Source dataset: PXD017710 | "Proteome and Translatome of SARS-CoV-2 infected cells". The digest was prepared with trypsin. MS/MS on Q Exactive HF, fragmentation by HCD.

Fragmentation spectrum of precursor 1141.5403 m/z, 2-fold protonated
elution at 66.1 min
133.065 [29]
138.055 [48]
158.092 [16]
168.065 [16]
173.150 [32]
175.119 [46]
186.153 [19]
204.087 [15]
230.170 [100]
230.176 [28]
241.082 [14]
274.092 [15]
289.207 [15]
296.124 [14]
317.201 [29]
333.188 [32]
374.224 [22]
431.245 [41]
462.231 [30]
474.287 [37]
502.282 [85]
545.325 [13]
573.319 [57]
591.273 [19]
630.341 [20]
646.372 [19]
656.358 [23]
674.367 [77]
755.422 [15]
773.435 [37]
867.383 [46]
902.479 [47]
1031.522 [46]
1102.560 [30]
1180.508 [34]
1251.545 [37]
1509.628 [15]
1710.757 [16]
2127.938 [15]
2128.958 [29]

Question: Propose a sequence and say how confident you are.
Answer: [+229.1629]-SGGAATVEEAPSEFEEEASR (confident)

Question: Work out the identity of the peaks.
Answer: cleaved tag at 230.170, b4 at 502.282, b6 at 674.367, b5 at 573.319, b8 at 902.479, y1 at 175.119, b9 at 1031.522, y7 at 867.383, b3 at 431.245, a4 at 474.287, y11 at 1251.545, b7 at 773.435, y10 at 1180.508, y3 at 333.188, y4 at 462.231, b10 at 1102.560, b1 at 317.201, b6-H2O at 656.358, b2 at 374.224, a6 at 646.372, y5 at 591.273, y1-NH3 at 158.092, y13 at 1509.628, b7-H2O at 755.422, a1 at 289.207, a5 at 545.325

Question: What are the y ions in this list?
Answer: y1, y3, y4, y5, y7, y10, y11 and y13.

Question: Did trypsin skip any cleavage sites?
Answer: No, none.

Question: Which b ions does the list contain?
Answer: b1, b2, b3, b4, b5, b6, b7, b8, b9 and b10.